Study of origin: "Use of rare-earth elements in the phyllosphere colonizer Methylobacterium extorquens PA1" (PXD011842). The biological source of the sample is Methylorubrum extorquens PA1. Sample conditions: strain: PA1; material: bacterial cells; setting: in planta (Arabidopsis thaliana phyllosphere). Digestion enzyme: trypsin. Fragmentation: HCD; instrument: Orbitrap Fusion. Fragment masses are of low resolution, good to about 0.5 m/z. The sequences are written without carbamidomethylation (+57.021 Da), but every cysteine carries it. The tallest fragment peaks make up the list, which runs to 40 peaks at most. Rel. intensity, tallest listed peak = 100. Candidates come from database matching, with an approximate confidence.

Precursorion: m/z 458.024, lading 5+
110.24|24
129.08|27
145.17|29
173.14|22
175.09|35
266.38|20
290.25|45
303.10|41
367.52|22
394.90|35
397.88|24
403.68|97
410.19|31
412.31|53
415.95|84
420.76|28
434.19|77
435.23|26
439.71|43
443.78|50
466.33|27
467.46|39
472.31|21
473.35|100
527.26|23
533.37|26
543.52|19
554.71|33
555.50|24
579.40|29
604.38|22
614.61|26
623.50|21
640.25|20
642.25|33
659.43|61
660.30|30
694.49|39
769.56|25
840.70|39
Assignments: y_1 +R at 175.09, y_2 +K at 303.10, y_3 +Y at 466.33, y_4 +L at 579.40, y_4++ at 290.25, y_5 +D at 694.49, y_9++ at 554.71, y_10++ +H at 623.50, y_10+++ at 415.95, y_11+++ +A at 439.71, y_12+++ +T at 473.35, b_3 +(-17.03)-QYH at 412.31, b_4 +D at 527.26, b_5 +D at 642.25, y_10-H2O++ at 614.61, immonium H at 110.24
Rank 1: (-17.03)-QYHDDQVTAHKNATDLYKR, probability 99%
Formula: C99H148N30O33; Theoretical neutral mass: 2285.0825 Da; Matched intensity: 45%; Organism: Methylorubrum extorquens; Precursor neutral mass: 2285.084 Da; Residues whose order the peaks leave open: Q1-H3, Q6-V7, K11-T14